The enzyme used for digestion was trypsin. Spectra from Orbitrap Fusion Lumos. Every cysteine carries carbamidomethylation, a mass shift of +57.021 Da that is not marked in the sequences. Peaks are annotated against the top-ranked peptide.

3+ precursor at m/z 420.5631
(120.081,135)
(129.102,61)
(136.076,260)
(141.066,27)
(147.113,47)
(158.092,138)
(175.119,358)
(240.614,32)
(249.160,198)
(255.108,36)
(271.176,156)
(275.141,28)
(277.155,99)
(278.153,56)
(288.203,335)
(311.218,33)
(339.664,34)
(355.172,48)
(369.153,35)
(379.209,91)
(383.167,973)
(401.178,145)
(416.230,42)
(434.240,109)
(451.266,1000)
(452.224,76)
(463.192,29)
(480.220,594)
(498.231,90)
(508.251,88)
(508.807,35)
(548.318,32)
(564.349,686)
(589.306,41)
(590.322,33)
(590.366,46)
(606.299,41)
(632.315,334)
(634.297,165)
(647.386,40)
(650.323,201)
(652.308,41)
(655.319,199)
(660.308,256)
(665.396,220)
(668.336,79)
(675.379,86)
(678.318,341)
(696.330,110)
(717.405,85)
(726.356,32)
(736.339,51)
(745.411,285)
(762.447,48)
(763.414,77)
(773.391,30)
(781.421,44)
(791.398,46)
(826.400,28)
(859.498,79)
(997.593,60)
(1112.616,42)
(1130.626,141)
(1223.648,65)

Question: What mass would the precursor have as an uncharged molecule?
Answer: (m/z − 1.00728) × 3 = 1258.667 Da.

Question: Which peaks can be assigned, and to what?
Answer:
- 175.119: y1
- 288.203: y2
- 451.266: y3
- 564.349: y4
- 665.396: y5
- 762.447: y6
- 859.498: y7
- 1130.626: y9
- 401.178: b3
- 498.231: b4
- 696.330: b6
- 158.092: y1-NH3
- 271.176: y2-NH3
- 434.240: y3-NH3
- 647.386: y5-H2O
- 997.593: y8-H2O
- 1112.616: y9-H2O
- 383.167: b3-H2O
- 480.220: b4-H2O
- 240.614: b4-H2O^2+
- 678.318: b6-H2O
- 339.664: b6-H2O^2+
- 791.398: b7-H2O
- 668.336: a6
- 249.160: int LY-CO
- 277.155: int LY
- 136.076: imm. Y

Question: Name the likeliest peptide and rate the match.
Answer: EDRPPTLYIR
Probability: 99%

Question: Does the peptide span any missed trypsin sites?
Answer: None were missed.

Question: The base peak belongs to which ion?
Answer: The ion at m/z 451.266 is y3, corresponding to the last 3 residues (YIR), charge 1+.

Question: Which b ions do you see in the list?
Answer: b3, b4 and b6.